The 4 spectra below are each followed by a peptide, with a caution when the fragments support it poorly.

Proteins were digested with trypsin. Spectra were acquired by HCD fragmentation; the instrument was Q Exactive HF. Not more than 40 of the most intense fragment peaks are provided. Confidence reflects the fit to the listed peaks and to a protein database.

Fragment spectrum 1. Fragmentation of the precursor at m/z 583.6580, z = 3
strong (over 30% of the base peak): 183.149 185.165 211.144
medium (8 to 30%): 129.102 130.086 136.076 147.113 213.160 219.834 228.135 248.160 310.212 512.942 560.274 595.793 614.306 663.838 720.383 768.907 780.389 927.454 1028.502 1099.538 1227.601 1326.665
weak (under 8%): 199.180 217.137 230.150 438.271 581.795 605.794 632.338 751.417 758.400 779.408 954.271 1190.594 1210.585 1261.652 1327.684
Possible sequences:
1. LVPLVQATFPENAVTK with a sodium ion in place of a proton (+21.982 Da) (unlocalised) [strong, 90%]
Peak identities:
* 147.113 = y1 +K
* 248.160 = y2 +T
* 780.389 = y7
* 927.454 = y8 +F
* 1028.502 = y9 +T
* 1099.538 = y10 +A
* 1227.601 = y11 +Q
* 614.306 = y11++
* 1326.665 = y12 +V
* 663.838 = y12++
* 720.383 = y13++ +L
* 768.907 = y14++ +P
* 512.942 = y14+++
* 213.160 = b2 +LV
* 310.212 = b3 +P
* 129.102 = y1-H2O
* 130.086 = y1-NH3
* 230.150 = y2-H2O
* 605.794 = y11-NH3++
* 185.165 = a2
* 183.149 = internal PL-CO
* 211.144 = internal PL
* 228.135 = internal VQ
* 438.271 = internal PLVQ

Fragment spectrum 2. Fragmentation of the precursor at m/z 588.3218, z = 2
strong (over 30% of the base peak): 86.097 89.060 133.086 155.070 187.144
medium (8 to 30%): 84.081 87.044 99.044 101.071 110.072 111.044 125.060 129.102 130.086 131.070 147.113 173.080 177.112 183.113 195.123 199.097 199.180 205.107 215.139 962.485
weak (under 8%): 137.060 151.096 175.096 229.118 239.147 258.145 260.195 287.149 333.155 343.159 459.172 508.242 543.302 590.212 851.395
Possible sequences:
1. TLN[Deamidated]NDIMLIK [very weak, 20%]
2. TLNN[Deamidated]DIMLIK [very weak, 15%]
3. something unlisted [moderate, 65%]
The site of the modification is ambiguous.
Peak identities for the leading candidate:
* 147.113 = y1 +K
* 260.195 = y2 +I
* 215.139 = b2 +TL
* 129.102 = y1-H2O
* 130.086 = y1-NH3
* 187.144 = a2
* 343.159 = internal LN[Deamidated]N
* 84.081 = K-NH3 immonium
* 86.097 = L/I immonium

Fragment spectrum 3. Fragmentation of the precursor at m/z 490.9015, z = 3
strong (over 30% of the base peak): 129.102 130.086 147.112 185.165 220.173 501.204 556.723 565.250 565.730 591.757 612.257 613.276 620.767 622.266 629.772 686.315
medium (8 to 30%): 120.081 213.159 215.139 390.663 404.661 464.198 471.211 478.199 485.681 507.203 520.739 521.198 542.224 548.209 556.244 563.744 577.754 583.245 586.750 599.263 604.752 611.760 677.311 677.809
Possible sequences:
1. VLEGNEQFINAAK, carrying a calcium ion in place of two protons (+37.947 Da) at an undetermined site [weak, 40%]
2. something unlisted [weak, 60%]
Peak identities:
* 147.112 = y1 +K
* 565.250 = y10++
* 629.772 = y11++ +E
* 686.315 = y12++ +L
* 213.159 = b2 +VL
* 129.102 = y1-H2O
* 130.086 = y1-NH3
* 471.211 = y8-NH3++
* 556.244 = y10-H2O++
* 620.767 = y11-H2O++
* 677.311 = y12-H2O++
* 677.809 = y12-NH3++
* 185.165 = a2
* 120.081 = F immonium

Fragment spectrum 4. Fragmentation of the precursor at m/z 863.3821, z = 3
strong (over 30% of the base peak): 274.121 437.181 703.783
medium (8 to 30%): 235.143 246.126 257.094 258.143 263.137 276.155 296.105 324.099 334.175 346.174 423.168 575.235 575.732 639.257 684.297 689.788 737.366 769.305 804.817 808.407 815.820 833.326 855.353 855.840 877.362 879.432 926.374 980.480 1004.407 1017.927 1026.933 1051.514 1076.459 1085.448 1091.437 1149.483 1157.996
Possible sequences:
1. LC[Carbamidomethyl]YVALDFEQEMATAASSSSLEK with a potassium ion in place of a proton (+37.956 Da) (unlocalised) [strong, 90%]
Peak identities:
* 276.155 = y2 +EK
* 737.366 = y7
* 808.407 = y8 +A
* 879.432 = y9 +A
* 980.480 = y10 +T
* 1051.514 = y11 +A
* 877.362 = y16++
* 1026.933 = y19++ +ALD
* 1076.459 = y20++ +V
* 1157.996 = y21++ +Y
* 274.121 = b2 +LC[Carbamidomethyl]
* 437.181 = b3 +Y
* 258.143 = y2-H2O
* 926.374 = y17-NH3++
* 1017.927 = y19-H2O++
* 1149.483 = y21-NH3++
* 246.126 = a2
* 235.143 = internal YV-CO
* 263.137 = internal YV
* 296.105 = internal C[Carbamidomethyl]Y-CO
* 324.099 = internal C[Carbamidomethyl]Y
* 334.175 = internal YVA
* 423.168 = internal C[Carbamidomethyl]YV